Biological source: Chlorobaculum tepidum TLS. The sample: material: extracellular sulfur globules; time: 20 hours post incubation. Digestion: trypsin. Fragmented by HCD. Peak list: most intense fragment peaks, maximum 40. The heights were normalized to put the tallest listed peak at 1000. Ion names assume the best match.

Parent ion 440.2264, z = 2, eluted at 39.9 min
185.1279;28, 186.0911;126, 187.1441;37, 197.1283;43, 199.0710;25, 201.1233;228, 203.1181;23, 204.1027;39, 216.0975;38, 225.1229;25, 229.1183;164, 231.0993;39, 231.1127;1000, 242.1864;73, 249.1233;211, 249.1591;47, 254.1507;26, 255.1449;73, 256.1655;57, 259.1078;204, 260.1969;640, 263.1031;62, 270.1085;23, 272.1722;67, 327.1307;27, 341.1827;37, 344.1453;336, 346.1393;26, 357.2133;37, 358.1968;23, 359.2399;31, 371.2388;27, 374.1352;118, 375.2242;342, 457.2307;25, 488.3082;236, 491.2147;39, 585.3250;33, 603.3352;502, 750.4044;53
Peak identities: y2 = 260.1969, y3 = 375.2242, y4 = 488.3082, y5 = 603.3352, y6 = 750.4044, y2-H2O = 242.1864, y3-H2O = 357.2133, y3-NH3 = 358.1968, y5-H2O = 585.3250, b2-H2O = 259.1078, b3-H2O = 374.1352, a2 = 249.1233, internal DL-CO = 201.1233, internal DL = 229.1183, internal FD = 263.1031, internal DLD = 344.1453, internal DLDL = 457.2307, internal FDLD = 491.2147
Sequence: EFDLDLK (high)
Formula: C40H62N8O14 | Mass error: -0.3 ppm | Share of listed intensity explained: 64% | Cleavages seen: 5 of 6 | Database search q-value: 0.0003 | Taxon: Chlorobaculum tepidum | Precursor neutral mass: 878.438 Da | Order not shown by the fragments: L6-K7